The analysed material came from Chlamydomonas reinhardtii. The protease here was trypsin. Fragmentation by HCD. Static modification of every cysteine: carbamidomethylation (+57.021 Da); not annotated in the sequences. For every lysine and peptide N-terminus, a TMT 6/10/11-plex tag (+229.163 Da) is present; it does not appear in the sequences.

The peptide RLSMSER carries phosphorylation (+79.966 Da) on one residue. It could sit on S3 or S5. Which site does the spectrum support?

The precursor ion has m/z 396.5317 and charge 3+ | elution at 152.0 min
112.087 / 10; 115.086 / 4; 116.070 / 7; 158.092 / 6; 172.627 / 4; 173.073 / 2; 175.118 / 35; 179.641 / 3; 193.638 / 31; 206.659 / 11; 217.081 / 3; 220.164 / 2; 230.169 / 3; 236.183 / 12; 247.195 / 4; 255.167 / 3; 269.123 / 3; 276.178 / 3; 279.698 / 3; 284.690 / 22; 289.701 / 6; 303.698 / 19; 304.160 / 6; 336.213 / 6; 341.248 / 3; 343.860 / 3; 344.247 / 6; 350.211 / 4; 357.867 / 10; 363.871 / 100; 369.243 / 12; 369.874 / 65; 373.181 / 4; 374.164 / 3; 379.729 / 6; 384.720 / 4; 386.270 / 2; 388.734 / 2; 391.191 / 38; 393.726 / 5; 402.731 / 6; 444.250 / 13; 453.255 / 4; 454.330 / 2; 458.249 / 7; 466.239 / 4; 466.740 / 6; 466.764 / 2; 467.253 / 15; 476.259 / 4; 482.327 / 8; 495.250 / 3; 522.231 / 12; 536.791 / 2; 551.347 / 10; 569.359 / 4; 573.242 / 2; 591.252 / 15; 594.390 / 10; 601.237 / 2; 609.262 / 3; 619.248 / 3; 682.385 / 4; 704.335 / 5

With the modification on S3 there is a fit to y3 at 391.191 and y4 at 522.231; with it on S5 there is not. With the modification at S3, the peptide reads RLS[Phospho]MSER.

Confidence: high, 99%
Ion assignments: R-NH3 immonium 112.087 | y1-NH3 158.092 | y1 175.118 | b1++ 193.638 | int(SE) 217.081 | intact tag 230.169 | b3-H3PO4++ 284.690 | y2 304.160 | b4-H3PO4++ 350.211 | prec-H3PO4+++ 363.871 | y3-H2O 373.181 | y3-NH3 374.164 | b1 386.270 | y3 391.191 | b5-H3PO4++ 393.726 | b6-H3PO4++ 458.249 | b2-NH3 482.327 | y4 522.231 | y5-H3PO4 591.252 | y6-H3PO4 704.335